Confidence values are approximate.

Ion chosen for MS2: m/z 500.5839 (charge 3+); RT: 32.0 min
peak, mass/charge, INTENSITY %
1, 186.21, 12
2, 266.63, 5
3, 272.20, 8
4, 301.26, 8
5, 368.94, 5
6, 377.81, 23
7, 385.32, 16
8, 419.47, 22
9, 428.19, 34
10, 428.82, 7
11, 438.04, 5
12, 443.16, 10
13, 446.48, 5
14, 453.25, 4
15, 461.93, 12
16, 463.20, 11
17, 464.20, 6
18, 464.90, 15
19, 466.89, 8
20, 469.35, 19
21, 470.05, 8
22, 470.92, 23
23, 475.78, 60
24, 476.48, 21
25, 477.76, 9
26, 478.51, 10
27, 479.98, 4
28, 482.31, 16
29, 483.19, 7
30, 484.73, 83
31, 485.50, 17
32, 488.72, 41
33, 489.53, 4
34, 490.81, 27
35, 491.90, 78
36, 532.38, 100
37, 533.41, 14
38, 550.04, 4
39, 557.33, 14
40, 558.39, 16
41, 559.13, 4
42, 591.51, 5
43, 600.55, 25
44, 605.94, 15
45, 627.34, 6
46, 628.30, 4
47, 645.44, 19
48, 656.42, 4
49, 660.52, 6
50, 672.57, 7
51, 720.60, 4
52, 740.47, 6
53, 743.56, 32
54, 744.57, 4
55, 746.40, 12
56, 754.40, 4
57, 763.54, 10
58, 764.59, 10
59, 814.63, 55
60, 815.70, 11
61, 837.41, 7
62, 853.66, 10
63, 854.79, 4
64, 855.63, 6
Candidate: YHSHNDTIFIPR [near certain, 99%]
Modifications: none | Elemental formula: C68H98N20O19 | Calculated monoisotopic mass: 1498.7317 Da | Share of listed intensity explained: 46% | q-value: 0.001 | From protein: Protein arginine N-methyltransferase HSL7 (HSL7, P38274) | Position in protein: 484-495 | Precursor neutral mass: 1498.730 Da
Fragment annotation: {"272.20": "y2", "385.32": "y3", "532.38": "y4", "645.44": "y5", "746.40": "y6", "488.72": "y8++", "600.55": "y10++", "301.26": "b2", "754.40": "b6", "377.81": "b6++", "428.19": "b7++", "484.73": "b8++", "558.39": "b9++", "837.41": "b7-H2O", "475.78": "b8-H2O++", "605.94": "b10-H2O++", "533.41": "y4 isotope"}

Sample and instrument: Sample from Saccharomyces cerevisiae. Recorded for this sample: material: mother cells; treatment: alpha-factor synchronization; time: one cell cycle after G1 release; fraction: fraction 15. Proteolysis: trypsin. Recorded on LTQ Orbitrap. Fragments were measured at unit resolution, so match them within 0.5 m/z.